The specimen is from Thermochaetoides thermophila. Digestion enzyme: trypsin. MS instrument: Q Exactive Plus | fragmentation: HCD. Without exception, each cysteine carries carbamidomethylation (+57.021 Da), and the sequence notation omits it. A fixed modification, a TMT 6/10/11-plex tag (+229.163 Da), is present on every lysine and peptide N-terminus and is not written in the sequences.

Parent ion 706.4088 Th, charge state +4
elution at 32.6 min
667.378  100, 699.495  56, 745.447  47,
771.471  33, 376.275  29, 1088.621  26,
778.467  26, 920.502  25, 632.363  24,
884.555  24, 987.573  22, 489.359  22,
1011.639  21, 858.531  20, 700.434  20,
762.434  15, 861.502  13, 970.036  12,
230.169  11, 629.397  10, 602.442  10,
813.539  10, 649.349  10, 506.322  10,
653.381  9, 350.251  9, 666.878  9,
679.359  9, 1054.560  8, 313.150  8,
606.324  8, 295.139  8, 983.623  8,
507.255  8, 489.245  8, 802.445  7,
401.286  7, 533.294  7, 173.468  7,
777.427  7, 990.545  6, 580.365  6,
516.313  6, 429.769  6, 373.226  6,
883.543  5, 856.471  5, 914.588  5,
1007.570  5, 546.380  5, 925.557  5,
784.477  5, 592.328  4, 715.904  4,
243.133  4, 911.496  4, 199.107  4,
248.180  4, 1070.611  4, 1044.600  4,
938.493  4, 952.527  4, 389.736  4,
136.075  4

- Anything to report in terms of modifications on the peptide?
  No reportable modification.

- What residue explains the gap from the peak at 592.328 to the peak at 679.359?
  The match is serine (S): gap 87.031, residue mass 87.032.

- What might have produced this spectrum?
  {"YAQSPEAKPPPSQVLAALDLIR": "99%"}

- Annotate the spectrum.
  401.29 y3
516.31 y4
629.40 y5
700.43 y6
771.47 y7
884.56 y8
983.62 y9
592.33 b3
679.36 b4
667.38 b8²⁺
715.90 b9²⁺
856.47 b12²⁺
920.50 b13²⁺
970.04 b14²⁺
911.50 b13-H2O²⁺
295.14 internal QSP-H2O
313.15 internal QSP
507.26 internal PPPSQ
606.32 internal PPPSQV
136.08 imm(Y)
230.17 tag ion

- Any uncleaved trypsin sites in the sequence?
  No, none.